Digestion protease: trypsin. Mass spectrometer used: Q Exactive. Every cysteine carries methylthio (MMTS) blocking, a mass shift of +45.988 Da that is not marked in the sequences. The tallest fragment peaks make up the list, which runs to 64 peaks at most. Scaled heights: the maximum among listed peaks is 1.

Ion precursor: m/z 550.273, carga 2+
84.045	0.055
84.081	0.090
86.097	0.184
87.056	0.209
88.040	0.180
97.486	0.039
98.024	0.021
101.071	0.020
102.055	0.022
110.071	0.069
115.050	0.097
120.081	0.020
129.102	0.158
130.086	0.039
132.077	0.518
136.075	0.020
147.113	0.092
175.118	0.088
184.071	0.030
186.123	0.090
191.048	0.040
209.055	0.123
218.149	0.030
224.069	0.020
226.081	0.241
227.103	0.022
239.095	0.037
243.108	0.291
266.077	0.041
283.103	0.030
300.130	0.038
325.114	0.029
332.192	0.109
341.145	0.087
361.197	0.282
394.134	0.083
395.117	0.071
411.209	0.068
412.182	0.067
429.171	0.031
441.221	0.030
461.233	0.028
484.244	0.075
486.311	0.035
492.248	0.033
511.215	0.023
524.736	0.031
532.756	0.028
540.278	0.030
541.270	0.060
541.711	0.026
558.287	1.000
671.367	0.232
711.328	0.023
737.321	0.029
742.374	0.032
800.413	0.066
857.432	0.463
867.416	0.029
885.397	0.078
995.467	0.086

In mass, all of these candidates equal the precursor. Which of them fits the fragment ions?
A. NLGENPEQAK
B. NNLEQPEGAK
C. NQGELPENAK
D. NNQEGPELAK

C. Matches among the b and y ions: 2 for A, 2 for B, 11 for C and 2 for D.

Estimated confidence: 99%
Peaks accounted for:
Imm-E-H2O: 84.045
Imm-K-NH3: 84.081
Imm-L/I: 86.097
a1: 87.056
Imm-Q: 101.071
Imm-E: 102.055
y1-H2O: 129.102
y1-NH3: 130.086
y1: 147.113
y2: 218.149
b2-NH3: 226.081
internal-PE: 227.103
b2: 243.108
b3-NH3: 283.103
b3: 300.130
y3: 332.192
internal-PEN: 341.145
internal-PENA: 412.182
b4: 429.171
y4: 461.233
y9-H2O²⁺: 484.244
y5-H2O: 540.278
prec-H2O²⁺: 541.270
y5: 558.287
y6: 671.367
y7: 800.413
y8: 857.432